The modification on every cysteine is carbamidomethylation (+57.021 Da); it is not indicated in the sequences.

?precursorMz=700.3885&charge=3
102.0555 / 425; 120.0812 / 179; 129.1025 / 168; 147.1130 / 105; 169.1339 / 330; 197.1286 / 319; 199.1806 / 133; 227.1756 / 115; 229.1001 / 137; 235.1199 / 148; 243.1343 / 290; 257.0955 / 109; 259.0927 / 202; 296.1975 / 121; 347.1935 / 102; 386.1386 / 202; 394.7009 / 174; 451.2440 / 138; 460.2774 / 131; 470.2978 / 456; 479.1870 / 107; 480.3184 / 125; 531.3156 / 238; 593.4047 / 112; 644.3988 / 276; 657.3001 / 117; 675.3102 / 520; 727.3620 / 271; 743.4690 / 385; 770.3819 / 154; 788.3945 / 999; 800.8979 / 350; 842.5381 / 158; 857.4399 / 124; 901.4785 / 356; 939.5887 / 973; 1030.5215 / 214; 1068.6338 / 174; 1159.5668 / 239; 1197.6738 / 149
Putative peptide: HPDEPVLLEEPVVLALAEK picked at isotope +1
Chance of being right: 0.90
Cleavages seen: 14 of 18
Measured neutral mass: 2098.144 Da (M+1 peak)
Order taken from the database: H1-P2, D3-E4, P5-V6, A17-E18
Peak identities:
y1 +K 147.1130
y3 +AE 347.1935
y4 +L 460.2774
y5 +A 531.3156
y6 +L 644.3988
y7 +V 743.4690
y8 +V 842.5381
y9 +P 939.5887
y9 2+ 470.2978
y10 +E 1068.6338
y11 +E 1197.6738
b2 +HP 235.1199
b4 +DE 479.1870
b6 +PV 675.3102
b7 +L 788.3945
b7 2+ 394.7009
b8 +L 901.4785
b8 2+ 451.2440
b9 +E 1030.5215
b10 +E 1159.5668
y1-H2O 129.1025
b6-H2O 657.3001
b7-H2O 770.3819
int. PV-CO 169.1339
int. PV 197.1286
int. LL-CO 199.1806
int. LL 227.1756
int. LE 243.1343
int. EE 259.0927
int. PVV 296.1975
int. PVVLA 480.3184
int. PVVLAL 593.4047
immonium E 102.0555

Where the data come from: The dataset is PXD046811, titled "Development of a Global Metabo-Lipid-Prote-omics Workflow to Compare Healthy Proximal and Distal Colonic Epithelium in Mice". The sample derives from Mus musculus. The digest was prepared with trypsin. Data were collected with HCD fragmentation on Q Exactive HF-X.